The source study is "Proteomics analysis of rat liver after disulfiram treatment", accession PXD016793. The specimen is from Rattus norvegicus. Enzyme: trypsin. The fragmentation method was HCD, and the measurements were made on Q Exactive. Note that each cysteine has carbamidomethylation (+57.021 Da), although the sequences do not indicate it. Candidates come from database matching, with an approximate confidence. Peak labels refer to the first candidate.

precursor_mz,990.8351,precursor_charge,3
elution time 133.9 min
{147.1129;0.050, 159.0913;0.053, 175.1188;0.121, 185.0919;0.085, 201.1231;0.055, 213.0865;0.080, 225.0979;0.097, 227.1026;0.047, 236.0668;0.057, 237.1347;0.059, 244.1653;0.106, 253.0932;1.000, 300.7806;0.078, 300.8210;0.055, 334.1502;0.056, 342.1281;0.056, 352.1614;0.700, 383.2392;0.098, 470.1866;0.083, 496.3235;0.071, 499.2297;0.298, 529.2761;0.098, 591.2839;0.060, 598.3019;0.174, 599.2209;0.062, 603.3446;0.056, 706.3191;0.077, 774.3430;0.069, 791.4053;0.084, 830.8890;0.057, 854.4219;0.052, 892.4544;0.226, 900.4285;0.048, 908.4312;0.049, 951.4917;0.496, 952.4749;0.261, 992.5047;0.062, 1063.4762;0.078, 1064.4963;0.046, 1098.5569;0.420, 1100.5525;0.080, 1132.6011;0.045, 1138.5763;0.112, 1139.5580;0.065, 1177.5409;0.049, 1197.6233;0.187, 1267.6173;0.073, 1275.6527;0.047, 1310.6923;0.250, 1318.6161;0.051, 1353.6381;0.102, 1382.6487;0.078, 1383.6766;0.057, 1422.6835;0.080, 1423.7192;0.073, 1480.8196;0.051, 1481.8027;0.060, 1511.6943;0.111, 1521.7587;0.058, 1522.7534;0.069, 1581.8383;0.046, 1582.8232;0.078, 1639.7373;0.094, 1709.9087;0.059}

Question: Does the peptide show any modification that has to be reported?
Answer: No modifications to list.

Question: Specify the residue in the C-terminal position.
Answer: K (lysine).

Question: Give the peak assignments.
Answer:
- 147.1129: y1
- 383.2392: y3
- 496.3235: y4
- 951.4917: y8
- 1098.5569: y9
- 1197.6233: y10
- 1310.6923: y11
- 1480.8196: y13
- 1709.9087: y16
- 253.0932: b2
- 352.1614: b3
- 499.2297: b4
- 598.3019: b5
- 908.4312: b7
- 774.3430: b14^2+
- 830.8890: b15^2+
- 334.1502: b3-H2O
- 225.0979: a2
- 237.1347: int. HV
- 706.3191: int. PNEDLH

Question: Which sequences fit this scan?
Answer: DHVFVYFTDHGATGILVFPNEDLHVK
Chance of being right: 99%
Alternatives: none found